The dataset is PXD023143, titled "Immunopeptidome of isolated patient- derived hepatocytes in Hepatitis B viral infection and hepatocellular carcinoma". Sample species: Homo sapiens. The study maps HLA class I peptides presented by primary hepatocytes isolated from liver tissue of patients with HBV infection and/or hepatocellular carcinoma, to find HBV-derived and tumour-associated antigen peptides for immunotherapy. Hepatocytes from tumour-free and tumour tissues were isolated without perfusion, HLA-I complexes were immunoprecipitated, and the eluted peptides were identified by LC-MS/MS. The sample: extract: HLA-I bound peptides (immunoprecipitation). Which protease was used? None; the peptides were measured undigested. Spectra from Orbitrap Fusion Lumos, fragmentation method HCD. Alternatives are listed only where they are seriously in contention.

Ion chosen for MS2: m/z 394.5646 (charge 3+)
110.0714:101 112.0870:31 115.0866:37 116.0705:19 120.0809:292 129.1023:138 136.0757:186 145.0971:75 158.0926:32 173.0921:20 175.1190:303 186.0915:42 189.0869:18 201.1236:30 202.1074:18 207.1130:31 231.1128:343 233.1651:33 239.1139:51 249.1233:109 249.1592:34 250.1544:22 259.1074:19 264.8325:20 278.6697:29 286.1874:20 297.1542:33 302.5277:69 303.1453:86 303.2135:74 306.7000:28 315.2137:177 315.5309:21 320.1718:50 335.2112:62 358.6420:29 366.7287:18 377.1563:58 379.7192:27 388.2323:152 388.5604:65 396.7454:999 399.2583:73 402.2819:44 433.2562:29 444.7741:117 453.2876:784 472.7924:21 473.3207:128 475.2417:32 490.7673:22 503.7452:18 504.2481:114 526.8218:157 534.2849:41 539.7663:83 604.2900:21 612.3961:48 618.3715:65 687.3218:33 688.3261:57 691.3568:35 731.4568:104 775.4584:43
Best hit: EFLYRAVKR
ID confidence: almost certain
Runners-up: nothing close
Calculated mass: 1180.6717 Da
Intensity explained: 66%
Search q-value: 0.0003
Species: Homo sapiens
Observed mass: 1180.672 Da
Order not shown by the fragments: none
Peak assignments: [(112.0870, "imm. R-NH3"), (120.0809, "imm. F"), (136.0757, "imm. Y"), (158.0926, "y1-NH3"), (175.1190, "y1"), (249.1233, "a2"), (259.1074, "b2-H2O"), (264.8325, "y6^3+"), (286.1874, "y2-NH3"), (302.5277, "y7^3+"), (303.2135, "y2"), (306.7000, "y5-NH3^2+"), (315.2137, "y5^2+"), (320.1718, "internal YR"), (388.2323, "y6-NH3^2+"), (388.5604, "p-H2O^3+"), (396.7454, "y6^2+"), (402.2819, "y3"), (433.2562, "internal LYR"), (444.7741, "y7-NH3^2+"), (453.2876, "y7^2+"), (473.3207, "y4"), (526.8218, "y8^2+"), (612.3961, "y5-NH3"), (691.3568, "b5-H2O"), (775.4584, "y6-NH3")]